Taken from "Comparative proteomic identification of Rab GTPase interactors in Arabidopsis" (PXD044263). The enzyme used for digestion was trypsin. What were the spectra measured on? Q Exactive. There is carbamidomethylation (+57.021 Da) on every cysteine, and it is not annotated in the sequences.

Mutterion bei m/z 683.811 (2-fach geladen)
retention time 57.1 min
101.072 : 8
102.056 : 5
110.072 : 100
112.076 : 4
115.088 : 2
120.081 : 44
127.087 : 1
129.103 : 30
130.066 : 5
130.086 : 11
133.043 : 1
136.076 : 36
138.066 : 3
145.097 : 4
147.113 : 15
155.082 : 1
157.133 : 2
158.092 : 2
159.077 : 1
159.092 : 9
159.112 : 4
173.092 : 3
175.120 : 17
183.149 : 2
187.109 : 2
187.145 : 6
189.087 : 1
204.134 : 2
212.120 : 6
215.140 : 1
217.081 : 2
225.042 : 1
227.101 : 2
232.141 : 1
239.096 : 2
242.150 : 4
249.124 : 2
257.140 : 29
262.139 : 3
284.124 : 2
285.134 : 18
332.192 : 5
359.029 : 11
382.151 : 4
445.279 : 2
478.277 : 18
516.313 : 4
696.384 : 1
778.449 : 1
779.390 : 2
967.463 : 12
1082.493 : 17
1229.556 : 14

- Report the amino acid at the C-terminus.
  Arginine (R)

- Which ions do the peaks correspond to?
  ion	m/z
y1 +R	175.12
y2 +G	232.14
y4 +FV	478.28
y6 +WD	779.39
y8 +ST	967.46
y9 +D	1082.49
y10 +F	1229.56
b2 +HF	285.13
y1-NH3	158.09
b3-H2O	382.15
a2	257.14
internal-ST	189.09
H immonium	110.07
F immonium	120.08
W immonium	159.09

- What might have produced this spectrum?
  HFDSTWDFVGR [99%]

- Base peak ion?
  m/z 110.072 is labelled H immonium, which refers to the immonium ion of histidine.

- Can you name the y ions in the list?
  y1, y2, y4, y6, y8, y9 and y10.

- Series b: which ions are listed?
  b2.